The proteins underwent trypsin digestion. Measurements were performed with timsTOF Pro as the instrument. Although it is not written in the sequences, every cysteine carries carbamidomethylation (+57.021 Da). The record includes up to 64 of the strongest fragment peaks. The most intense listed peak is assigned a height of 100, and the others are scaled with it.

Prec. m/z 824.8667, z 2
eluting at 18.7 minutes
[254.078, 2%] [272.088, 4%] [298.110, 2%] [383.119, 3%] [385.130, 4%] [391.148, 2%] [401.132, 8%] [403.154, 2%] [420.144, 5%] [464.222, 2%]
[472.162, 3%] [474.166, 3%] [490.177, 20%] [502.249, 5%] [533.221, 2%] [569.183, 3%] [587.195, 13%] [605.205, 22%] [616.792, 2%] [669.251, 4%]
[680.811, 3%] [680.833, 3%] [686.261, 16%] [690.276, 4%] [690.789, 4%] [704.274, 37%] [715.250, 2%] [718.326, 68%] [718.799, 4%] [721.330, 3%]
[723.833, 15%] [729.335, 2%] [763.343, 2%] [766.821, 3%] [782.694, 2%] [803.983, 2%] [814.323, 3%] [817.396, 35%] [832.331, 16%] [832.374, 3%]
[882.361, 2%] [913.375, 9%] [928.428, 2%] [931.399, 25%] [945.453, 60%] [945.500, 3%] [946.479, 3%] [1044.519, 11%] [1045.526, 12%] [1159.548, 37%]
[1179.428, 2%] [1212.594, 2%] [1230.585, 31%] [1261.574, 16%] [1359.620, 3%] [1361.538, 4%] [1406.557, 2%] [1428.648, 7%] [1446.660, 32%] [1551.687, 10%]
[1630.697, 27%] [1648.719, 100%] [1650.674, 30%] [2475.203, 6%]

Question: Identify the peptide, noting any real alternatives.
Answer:
1) DSSEADVQVSEEEPK (prob. 99%)

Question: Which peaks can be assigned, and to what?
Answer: 272.088 b3-H2O | 401.132 b4-H2O | 464.222 y8-H2O++ | 490.177 b5 | 502.249 y4 | 587.195 b6-H2O | 605.205 b6 | 686.261 b7-H2O | 704.274 b7 | 718.326 y6 | 723.833 y13++ | 814.323 b8-H2O | 817.396 y7 | 832.331 b8 | 928.428 y8-NH3 | 931.399 b9 | 945.453 y8 | 1044.519 y9 | 1045.526 y9 iso1 | 1159.548 y10 | 1230.585 y11 | 1359.620 y12 | 1428.648 y13-H2O | 1446.660 y13 | 1648.719 precursor

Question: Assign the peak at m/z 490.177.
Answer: It is b5 at m/z 490.177: the first 5 residues (DSSEA), charge 1+.

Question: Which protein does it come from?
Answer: Uncharacterized protein (A0A8C7PN68, Oncorhynchus mykiss), residues 260 to 274 (not unique: other genes encoding it, 1).

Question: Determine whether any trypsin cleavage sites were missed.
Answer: Zero missed sites.